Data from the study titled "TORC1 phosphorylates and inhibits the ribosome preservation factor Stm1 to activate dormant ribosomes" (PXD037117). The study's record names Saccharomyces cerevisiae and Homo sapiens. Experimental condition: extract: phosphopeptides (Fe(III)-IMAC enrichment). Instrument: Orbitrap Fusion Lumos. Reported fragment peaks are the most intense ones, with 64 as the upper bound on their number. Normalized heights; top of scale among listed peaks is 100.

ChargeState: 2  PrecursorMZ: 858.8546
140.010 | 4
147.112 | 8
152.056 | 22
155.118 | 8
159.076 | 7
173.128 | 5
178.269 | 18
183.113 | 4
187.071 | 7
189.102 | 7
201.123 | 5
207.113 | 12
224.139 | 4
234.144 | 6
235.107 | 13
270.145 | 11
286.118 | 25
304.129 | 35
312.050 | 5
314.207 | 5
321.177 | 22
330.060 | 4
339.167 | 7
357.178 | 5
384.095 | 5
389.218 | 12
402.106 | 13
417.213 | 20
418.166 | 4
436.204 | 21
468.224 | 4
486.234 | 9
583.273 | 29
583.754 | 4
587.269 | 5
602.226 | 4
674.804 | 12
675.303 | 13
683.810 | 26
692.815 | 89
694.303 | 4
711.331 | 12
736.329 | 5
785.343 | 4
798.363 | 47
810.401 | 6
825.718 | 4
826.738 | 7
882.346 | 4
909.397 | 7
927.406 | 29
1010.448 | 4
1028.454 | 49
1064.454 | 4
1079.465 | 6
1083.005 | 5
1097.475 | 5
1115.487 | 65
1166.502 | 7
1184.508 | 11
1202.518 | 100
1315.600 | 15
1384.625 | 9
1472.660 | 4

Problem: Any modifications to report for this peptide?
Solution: Reportable modification: yes; phosphorylation on S3.

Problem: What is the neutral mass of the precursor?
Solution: 1715.695 Da, from (m/z − 1.00728) × 2.

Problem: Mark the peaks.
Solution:
- 147.112: y1 +K
- 234.144: y2 +S
- 321.177: y3 +S
- 436.204: y4 +D
- 583.273: y5 +F
- 711.331: y6 +Q
- 798.363: y7 +S
- 927.406: y8 +E
- 1028.454: y9 +T
- 1115.487: y10 +S
- 1202.518: y11 +S
- 1315.600: y12 +L
- 235.107: b2 +FS
- 402.106: b3 +S(ph)
- 602.226: b5 +LS
- 694.303: y6-NH3
- 909.397: y8-H2O
- 1010.448: y9-H2O
- 1097.475: y10-H2O
- 1184.508: y11-H2O
- 1384.625: y13-H3PO4
- 692.815: y13-H3PO4++
- 736.329: y14-H3PO4++
- 304.129: b3-H3PO4
- 384.095: b3-H2O
- 417.213: b4-H3PO4
- 207.113: a2
- 173.128: int(LS-CO)
- 183.113: int(LS-H2O)
- 201.123: int(LS)

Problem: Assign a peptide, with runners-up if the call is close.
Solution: FSS(ph)LSSTESQFDSSK
Est. probability: 99%
Alternatives: n/a